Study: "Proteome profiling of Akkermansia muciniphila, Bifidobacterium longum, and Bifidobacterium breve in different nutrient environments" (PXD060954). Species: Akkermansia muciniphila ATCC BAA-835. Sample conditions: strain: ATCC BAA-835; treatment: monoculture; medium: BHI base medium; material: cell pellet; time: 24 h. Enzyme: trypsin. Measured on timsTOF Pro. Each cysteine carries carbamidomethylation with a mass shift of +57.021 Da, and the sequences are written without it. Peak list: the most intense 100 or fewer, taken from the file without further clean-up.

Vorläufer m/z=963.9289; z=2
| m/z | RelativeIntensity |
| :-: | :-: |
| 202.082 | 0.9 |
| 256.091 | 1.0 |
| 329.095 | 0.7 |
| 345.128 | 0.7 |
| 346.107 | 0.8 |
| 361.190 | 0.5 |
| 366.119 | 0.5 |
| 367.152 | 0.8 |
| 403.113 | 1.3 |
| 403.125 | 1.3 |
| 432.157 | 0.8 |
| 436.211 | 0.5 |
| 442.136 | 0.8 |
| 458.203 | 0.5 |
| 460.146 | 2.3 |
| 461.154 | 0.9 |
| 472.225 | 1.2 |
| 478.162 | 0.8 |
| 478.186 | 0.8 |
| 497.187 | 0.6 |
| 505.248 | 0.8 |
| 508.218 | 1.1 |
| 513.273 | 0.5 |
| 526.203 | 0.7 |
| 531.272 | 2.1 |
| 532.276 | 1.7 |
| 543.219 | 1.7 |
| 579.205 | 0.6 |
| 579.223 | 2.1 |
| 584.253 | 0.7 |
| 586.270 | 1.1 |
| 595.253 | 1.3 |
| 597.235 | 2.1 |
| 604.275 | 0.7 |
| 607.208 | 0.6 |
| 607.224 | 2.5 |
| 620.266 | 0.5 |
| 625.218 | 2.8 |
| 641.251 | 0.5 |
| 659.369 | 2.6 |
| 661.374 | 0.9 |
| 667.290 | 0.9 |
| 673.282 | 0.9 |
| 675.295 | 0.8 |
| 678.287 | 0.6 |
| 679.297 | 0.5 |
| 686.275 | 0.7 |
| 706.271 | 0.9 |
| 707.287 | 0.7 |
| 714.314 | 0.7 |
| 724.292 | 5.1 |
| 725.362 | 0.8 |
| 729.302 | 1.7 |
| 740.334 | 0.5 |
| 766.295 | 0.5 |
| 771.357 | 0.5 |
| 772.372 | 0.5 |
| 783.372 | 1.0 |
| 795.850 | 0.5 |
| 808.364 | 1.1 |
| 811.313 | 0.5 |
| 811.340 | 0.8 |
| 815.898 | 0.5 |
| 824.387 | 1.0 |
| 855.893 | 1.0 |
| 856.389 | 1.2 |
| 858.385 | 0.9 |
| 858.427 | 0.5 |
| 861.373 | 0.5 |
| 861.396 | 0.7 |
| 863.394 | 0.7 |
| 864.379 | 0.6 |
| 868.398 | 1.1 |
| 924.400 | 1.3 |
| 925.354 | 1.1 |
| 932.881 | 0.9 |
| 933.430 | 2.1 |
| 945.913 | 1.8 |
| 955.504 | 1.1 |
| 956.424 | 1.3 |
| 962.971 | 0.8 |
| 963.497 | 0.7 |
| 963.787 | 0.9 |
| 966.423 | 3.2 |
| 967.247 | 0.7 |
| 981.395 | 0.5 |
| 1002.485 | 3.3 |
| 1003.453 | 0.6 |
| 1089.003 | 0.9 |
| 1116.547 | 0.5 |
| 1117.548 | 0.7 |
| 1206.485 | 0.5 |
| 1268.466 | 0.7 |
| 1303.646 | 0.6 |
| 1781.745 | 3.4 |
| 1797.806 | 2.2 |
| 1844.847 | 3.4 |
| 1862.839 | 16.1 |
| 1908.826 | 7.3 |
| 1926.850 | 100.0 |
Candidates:
1) ESM(+15.99)GGFVSNPMDKPEASK (confidence 90%)
PTMs: oxidation on M3
Molecular formula: C80H127N21O30S2
Monoisotopic mass: 1925.8499 Da
Precursor mass error: -3.5 ppm
Backbone bonds with an ion: 9 of 17
From protein: Hyalurononglucosaminidase (Amuc_0052, B2ULA9)
Residues: 365-382
Peaks accounted for:
prec 1926.850
b7 724.292
y9 1002.485
b6 625.218
y6 659.369
b6-H2O 607.224
b5-H2O 460.146
y17 1797.806
y5 531.272
b4-H2O 403.125
y16²⁺ 13C 856.389
b9 925.354
y16²⁺ 855.893
b5-H2O 13C 461.154
b7-H2O 706.271
y13²⁺ 725.362
b5 478.162
b3-H2O 346.107
b12 1268.466
b8 811.313
b9-CH4SO 861.373